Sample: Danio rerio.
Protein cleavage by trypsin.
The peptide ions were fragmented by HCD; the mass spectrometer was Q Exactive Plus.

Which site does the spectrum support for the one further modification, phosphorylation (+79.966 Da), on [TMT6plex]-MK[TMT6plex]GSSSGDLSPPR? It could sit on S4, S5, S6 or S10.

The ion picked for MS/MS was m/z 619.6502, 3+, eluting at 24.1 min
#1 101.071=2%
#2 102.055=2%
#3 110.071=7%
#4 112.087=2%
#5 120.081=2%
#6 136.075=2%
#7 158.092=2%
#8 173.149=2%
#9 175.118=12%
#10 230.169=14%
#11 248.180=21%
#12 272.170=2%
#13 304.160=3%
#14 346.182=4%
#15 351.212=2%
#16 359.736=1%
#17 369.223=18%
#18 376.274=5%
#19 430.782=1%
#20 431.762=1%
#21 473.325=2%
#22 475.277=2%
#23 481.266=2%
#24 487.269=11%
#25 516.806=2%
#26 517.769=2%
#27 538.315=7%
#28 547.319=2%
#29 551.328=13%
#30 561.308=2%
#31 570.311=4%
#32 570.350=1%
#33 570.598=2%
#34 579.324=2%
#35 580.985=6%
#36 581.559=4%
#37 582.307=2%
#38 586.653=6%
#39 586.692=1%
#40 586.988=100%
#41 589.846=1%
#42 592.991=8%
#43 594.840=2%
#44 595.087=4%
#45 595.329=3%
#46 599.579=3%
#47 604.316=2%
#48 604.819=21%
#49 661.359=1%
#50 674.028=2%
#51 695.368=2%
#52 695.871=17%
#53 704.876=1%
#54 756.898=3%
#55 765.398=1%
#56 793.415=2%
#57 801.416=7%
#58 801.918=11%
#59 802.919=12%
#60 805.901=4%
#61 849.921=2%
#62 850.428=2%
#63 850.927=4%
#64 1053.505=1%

Modification site S10, peptide [TMT6plex]-MK[TMT6plex]GSSSGDLS[Phospho]PPR. The modification must be on S10, not on S6, to fit b8^2+ at 604.819 and b9^2+ at 661.359. Putting the modification on S10 matches b5^2+ at 475.277, b8^2+ at 604.819 and b9^2+ at 661.359; putting it on S5 does not. b5^2+ at 475.277, b8^2+ at 604.819 and b9^2+ at 661.359: consistent with S10, not with S4.

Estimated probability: 0.99
Matched peaks: precursor-H3PO4^3+ = 586.988; b8^2+ = 604.819; y3 = 369.223; b10-H3PO4^2+ = 695.871; cleaved tag = 230.169; y5-H3PO4 = 551.328; y1 = 175.118; y3-H2O = 351.212; b5^2+ = 475.277; immonium R-NH3 = 112.087; y1-NH3 = 158.092; y2 = 272.170; b9^2+ = 661.359; b4^2+ = 431.762; b2^2+ = 359.736